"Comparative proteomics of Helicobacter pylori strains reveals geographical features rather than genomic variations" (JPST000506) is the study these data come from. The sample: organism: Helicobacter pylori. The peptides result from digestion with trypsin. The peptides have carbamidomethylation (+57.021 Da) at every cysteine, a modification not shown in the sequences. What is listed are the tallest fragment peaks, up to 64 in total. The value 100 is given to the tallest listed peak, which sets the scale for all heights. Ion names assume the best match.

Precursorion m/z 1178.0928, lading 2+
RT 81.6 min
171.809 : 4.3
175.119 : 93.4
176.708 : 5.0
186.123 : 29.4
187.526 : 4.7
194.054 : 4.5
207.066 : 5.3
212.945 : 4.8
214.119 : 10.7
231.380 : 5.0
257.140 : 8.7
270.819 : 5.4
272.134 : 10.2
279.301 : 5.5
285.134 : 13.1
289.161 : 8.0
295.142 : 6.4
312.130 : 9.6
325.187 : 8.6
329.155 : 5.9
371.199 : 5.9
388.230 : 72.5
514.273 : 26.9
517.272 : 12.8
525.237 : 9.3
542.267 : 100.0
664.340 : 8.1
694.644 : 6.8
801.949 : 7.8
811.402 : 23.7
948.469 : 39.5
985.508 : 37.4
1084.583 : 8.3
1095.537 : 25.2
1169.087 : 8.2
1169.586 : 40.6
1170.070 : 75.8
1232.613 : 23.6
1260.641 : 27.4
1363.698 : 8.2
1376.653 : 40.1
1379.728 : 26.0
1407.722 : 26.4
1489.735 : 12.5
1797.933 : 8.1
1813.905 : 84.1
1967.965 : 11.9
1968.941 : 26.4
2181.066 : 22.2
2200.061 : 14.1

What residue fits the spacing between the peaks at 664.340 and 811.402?
The spacing comes out at 147.062. That corresponds to phenylalanine (F), residue mass 147.068.

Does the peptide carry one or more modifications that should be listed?
Negative.

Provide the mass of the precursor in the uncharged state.
2354.171 Da, the result of (m/z minus 1.00728) times 2.

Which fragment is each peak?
{"542.267": "b5", "175.119": "y1", "1813.905": "y15", "388.230": "y3", "1169.586": "p-NH3^2+", "1376.653": "y11", "948.469": "y7", "985.508": "y16^2+", "186.123": "a2", "1260.641": "b12", "514.273": "a5", "1407.722": "b13", "1095.537": "y8", "811.402": "y6", "1232.613": "y9", "2181.066": "b19", "285.134": "int HF", "517.272": "y4", "1489.735": "y12", "1967.965": "b17", "214.119": "b2", "272.134": "y2-NH3", "525.237": "b5-NH3", "257.140": "int HF-CO", "325.187": "int PVQ", "1169.087": "p-H2O^2+", "664.340": "y5", "289.161": "y2", "295.142": "int FF", "329.155": "int GDR", "371.199": "y3-NH3"}

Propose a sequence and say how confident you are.
NVGDRPVQIGSHFHFFEVNR (99%)

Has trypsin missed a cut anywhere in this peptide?
It has none.